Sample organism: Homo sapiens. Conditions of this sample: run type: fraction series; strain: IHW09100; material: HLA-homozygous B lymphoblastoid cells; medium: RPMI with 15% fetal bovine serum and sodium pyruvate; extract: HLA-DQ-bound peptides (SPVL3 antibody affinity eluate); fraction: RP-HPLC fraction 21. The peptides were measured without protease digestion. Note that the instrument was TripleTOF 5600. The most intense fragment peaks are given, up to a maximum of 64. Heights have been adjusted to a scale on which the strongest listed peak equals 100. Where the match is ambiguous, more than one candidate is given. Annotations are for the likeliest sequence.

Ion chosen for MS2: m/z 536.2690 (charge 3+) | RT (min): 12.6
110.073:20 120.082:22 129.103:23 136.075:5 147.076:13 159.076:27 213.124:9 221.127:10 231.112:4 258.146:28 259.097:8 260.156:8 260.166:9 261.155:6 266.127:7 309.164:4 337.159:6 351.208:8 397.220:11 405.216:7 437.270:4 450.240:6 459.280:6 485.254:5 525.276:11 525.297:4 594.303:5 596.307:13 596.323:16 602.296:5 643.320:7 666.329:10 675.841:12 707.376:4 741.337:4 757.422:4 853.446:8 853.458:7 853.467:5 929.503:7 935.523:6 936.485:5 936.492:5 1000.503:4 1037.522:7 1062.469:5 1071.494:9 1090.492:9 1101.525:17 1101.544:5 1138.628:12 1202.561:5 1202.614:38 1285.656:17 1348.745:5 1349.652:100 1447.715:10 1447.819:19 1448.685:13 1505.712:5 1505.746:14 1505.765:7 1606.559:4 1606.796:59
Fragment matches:
* 147.076 = y1 +Q
* 260.156 = y2 +L
* 397.220 = y3 +H
* 525.276 = y5 +GA
* 596.323 = y6 +A
* 853.458 = y8 +EK
* 1000.503 = y9 +M[Oxidation]
* 1101.544 = y10 +T
* 1202.561 = y11 +T
* 1349.652 = y12 +F
* 1448.685 = y13 +V
* 1505.746 = y14 +G
* 159.076 = b2 +TG
* 258.146 = b3 +V
* 405.216 = b4 +F
* 450.240 = y4-H2O
* 707.376 = y7-NH3
* 936.492 = y9-CH4SO
* 1285.656 = y12-CH4SO
* 666.329 = y12-H2O^2
* 1606.796 = prec
* 266.127 = GAH internal
* 337.159 = AGAH internal
* 110.073 = imm H
* 120.082 = imm F
Peptide: TGVFTTM[Oxidation]EKAGAHLQ
Confidence: firm, 99%
Formula: C69H111N19O23S
Calculated mass: 1605.7821 Da
Precursor mass error: +1.9 ppm
Backbone bonds with an ion: 12 of 14
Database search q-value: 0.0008
Protein: Glyceraldehyde-3-phosphate dehydrogenase (GAPDH, P04406)
Position in protein: 99-113
Protein's organism: Homo sapiens
Observed mass: 1605.785 Da
Order taken from the database: E8-K9, G11-A12